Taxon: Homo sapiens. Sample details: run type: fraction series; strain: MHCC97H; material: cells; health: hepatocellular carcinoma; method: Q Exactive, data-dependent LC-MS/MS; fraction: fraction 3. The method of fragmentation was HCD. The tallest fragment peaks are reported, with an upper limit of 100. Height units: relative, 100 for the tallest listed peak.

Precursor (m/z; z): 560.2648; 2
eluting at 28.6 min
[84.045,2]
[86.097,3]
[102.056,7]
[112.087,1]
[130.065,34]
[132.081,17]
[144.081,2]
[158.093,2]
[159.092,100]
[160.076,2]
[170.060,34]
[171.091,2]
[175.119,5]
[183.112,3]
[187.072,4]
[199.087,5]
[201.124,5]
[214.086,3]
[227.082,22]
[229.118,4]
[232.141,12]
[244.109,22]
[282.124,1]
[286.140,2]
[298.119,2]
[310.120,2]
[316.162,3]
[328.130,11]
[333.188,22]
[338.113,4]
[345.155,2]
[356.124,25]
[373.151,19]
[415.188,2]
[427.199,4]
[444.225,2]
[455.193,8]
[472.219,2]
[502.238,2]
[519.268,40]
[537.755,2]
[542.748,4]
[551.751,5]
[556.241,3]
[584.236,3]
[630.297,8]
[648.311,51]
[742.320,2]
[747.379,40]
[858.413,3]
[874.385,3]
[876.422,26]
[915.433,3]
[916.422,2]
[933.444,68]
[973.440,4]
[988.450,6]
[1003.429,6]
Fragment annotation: 175.119 y1 +R | 232.141 y2 +G | 333.188 y3 +T | 519.268 y4 +W | 648.311 y5 +E | 747.379 y6 +V | 876.422 y7 +E | 933.444 y8 +G | 244.109 b2 +WG | 373.151 b3 +E | 472.219 b4 +V | 158.093 y1-NH3 | 316.162 y3-NH3 | 502.238 y4-NH3 | 630.297 y5-H2O | 858.413 y7-H2O | 915.433 y8-H2O | 916.422 y8-NH3 | 345.155 a3 | 444.225 a4 | 551.751 parent-NH3++ | 187.072 int GE | 201.124 int EV-CO | 229.118 int EV | 286.140 int GEV | 84.045 immonium E-H2O | 102.056 immonium E | 112.087 immonium R-NH3 | 159.092 immonium W
Best hit: WGEVEWTGR
Assignment confidence: firm
Modified residues: none | Chemical formula: C51H70N14O15 | Calculated monoisotopic mass: 1118.5145 Da | Bond coverage: 8 of 8 | Protein: Calpain-2 catalytic subunit (CAPN2, P17655) | Precursor neutral mass: 1118.515 Da | Order not shown by the fragments: none